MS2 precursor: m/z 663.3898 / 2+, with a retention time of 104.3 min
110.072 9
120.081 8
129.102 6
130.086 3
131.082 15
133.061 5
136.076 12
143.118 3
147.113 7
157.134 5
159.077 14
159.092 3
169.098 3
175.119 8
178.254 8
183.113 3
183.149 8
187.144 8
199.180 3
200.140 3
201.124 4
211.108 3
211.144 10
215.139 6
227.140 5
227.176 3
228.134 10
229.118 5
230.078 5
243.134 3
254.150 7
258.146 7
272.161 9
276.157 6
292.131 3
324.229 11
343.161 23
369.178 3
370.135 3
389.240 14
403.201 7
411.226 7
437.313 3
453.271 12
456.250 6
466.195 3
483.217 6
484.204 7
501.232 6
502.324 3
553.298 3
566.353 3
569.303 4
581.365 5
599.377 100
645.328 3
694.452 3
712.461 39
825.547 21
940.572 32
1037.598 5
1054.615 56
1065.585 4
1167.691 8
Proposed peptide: SAINDLLPLLEK, probability 99%
Elemental formula: C60H104N14O19
Precursor error: +3.6 ppm
Bonds covered: 10 of 11
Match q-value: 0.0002
Observed mass: 1324.765 Da
Peak annotations:
110.072 9 ?
120.081 8 ?
129.102 6 y1-H2O
130.086 3 y1-NH3
131.082 15 a2
133.061 5 ?
136.076 12 ?
143.118 3 ?
147.113 7 y1
157.134 5 ?
159.077 14 b2
159.092 3 ?
169.098 3 ?
175.119 8 ?
178.254 8 ?
183.113 3 ?
183.149 8 internal-LP-CO
187.144 8 ?
199.180 3 internal-LL-CO
200.140 3 internal-IN-CO
201.124 4 internal-DL-CO
211.108 3 ?
211.144 10 internal-LP
215.139 6 internal-LE-CO
227.140 5 ?
227.176 3 internal-LL
228.134 10 internal-IN
229.118 5 internal-DL
230.078 5 internal-ND
243.134 3 internal-LE
254.150 7 b3-H2O
258.146 7 y2-H2O
272.161 9 b3
276.157 6 y2
292.131 3 ?
324.229 11 internal-LLP
343.161 23 internal-IND
369.178 3 b4-NH3
370.135 3 ?
389.240 14 y3
403.201 7 ?
411.226 7 ?
437.313 3 internal-LLPL
453.271 12 internal-PLLE
456.250 6 ?
466.195 3 ?
483.217 6 b5-H2O
484.204 7 b5-NH3
501.232 6 b5
502.324 3 y4
553.298 3 ?
566.353 3 ?
569.303 4 ?
581.365 5 y5-H2O
599.377 100 y5
645.328 3 ?
694.452 3 y6-H2O
712.461 39 y6
825.547 21 y7
940.572 32 y8
1037.598 5 y9-NH3
1054.615 56 y9
1065.585 4 ?
1167.691 8 y10

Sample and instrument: Species of origin: Moorella thermoacetica ATCC 39073. Enzyme: trypsin. Instrument used: Orbitrap Fusion Lumos. Fragmentation used: HCD.